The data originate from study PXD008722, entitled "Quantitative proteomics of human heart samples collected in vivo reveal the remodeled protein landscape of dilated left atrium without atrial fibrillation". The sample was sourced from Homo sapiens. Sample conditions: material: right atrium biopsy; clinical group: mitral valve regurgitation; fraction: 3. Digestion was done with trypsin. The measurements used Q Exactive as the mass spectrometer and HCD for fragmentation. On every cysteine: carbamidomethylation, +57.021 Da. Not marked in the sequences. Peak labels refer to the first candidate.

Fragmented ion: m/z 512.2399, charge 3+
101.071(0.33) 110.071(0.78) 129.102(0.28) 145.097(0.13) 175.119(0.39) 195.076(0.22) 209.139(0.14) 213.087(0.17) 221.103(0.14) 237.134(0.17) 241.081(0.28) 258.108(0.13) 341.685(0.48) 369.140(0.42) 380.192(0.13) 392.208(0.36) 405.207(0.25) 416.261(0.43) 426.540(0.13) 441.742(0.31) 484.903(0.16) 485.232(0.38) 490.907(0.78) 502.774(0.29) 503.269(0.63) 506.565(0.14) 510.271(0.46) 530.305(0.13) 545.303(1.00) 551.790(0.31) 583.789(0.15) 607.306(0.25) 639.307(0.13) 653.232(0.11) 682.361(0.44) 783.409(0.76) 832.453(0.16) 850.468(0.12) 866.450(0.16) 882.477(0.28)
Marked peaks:
y(4)	545.303
precursor-CH4SO+++	490.907
Imm-H	110.071
y(6)	783.409
y(5)++	341.685
y(8)++	510.271
y(5)	682.361
y(3)	416.261
b(3)	369.140
y(1)	175.119
y(6)++	392.208
Imm-Q	101.071
y(7)++	441.742
y(9)-CH4SO++	551.790
y(7)	882.477
b(2)	241.081
a(2)	213.087
HV internal	237.134
y(9)++	583.789
HV-CO internal	209.139
precursor-NH3+++	506.565
EQ internal	258.108
y(10)-NH3++	639.307
b(5)	653.232
Call: [Gln->pyro-Glu]-QEQM[Oxidation]HVTHEQIR (99%)
Precursor mass error: -1.0 ppm
Explained intensity: 72%
Bonds covered: 9 of 11
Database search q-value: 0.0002
Source protein: Titin (TTN, Q8WZ42)
Residues: 503-514
Measured neutral mass: 1533.698 Da